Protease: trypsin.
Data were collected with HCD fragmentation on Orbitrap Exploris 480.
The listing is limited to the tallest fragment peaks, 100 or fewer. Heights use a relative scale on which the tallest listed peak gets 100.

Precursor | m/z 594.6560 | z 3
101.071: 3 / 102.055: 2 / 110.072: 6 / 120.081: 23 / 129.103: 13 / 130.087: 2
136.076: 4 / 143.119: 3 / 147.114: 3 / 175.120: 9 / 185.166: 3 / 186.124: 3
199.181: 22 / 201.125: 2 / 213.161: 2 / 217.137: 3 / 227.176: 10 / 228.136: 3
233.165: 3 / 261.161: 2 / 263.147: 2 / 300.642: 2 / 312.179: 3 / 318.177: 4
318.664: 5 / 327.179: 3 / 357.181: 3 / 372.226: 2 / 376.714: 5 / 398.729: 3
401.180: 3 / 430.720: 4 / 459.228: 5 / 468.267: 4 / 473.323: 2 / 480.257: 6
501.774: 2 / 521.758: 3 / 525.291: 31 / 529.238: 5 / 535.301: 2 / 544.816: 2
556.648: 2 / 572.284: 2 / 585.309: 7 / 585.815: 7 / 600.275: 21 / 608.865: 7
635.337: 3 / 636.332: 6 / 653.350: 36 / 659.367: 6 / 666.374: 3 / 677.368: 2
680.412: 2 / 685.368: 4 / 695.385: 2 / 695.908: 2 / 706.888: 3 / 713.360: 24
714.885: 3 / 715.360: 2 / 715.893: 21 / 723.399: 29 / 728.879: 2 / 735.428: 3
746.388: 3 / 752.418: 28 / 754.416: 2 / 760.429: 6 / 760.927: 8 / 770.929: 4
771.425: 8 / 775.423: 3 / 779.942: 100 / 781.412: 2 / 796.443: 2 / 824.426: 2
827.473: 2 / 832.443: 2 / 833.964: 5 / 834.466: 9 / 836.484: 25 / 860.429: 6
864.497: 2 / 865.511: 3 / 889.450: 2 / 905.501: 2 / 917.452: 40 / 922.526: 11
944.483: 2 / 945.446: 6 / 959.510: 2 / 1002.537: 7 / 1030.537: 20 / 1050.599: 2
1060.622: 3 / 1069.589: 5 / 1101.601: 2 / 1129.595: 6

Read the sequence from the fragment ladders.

The neutral mass of the precursor (m/z 594.6560, 3+) is 1780.946 Da.

y-ion ladder, read starting at the C-terminus, from H2O plus a proton (19.018):
y1 175.120: +156.102 = R
y2 312.179: +137.059 = H
y(n) 468.267: +156.088 = a mass that would fit R, or G + V
y(n) 525.291: +57.024 = G
y(n) 653.350: +128.059 = Q
y(n) 752.418: +99.068 = V
y(n) 865.511: +113.093 = L/I
y(n) 922.526: +57.015 = G
y(n) 1069.589: +147.063 = F
From the final y ion to the whole peptide (MH+): 712.36 = a gap, left open

Beginning at a proton (1.007), read the b ions from the N-terminus:
b(n) 401.180: +400.173 = a gap, left open
b(n) 529.238: +128.058 = Q
b(n) 600.275: +71.037 = A
b(n) 713.360: +113.085 = L/I
b(n) 860.429: +147.069 = F
b(n) 917.452: +57.023 = G
b(n) 1030.537: +113.085 = L/I
b(n) 1129.595: +99.058 = V

Sequence with mass gaps: [400.173]QALFGLVQG[156.088]HR. L = Leu or Ile.

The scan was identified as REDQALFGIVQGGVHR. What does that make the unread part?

RED accounts for the 400.173 gap (calc. 400.171).
GV accounts for the 156.088 gap (calc. 156.090).
Peptide mass: 1780.933 Da (calculated).

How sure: very high
Peak assignments: b8 (917.452), y6 (653.350), y5 (525.291), y7 (752.418), b6 (713.360), immonium F (120.081), b5 (600.275), b9 (1030.537), y9 (922.526), y1 (175.120), a9 (1002.537), b7 (860.429), immonium H (110.072), b10 (1129.595), b8++ (459.228), b4 (529.238), y6-NH3++ (318.664), y10 (1069.589), y7++ (376.714), y4 (468.267), a6 (685.368), b7++ (430.720), y8 (865.511), immonium Q (101.071), int(VQ) (228.136), int(LF-CO) (233.165), b6++ (357.181), int(IV-CO) (185.166), y6++ (327.179), b3 (401.180), y2 (312.179), y10++ (535.301), b5++ (300.642), immonium E (102.055), a5 (572.284), int(IV) (213.161), y9-NH3 (905.501), y5++ (263.147), a8 (889.450), int(LF) (261.161)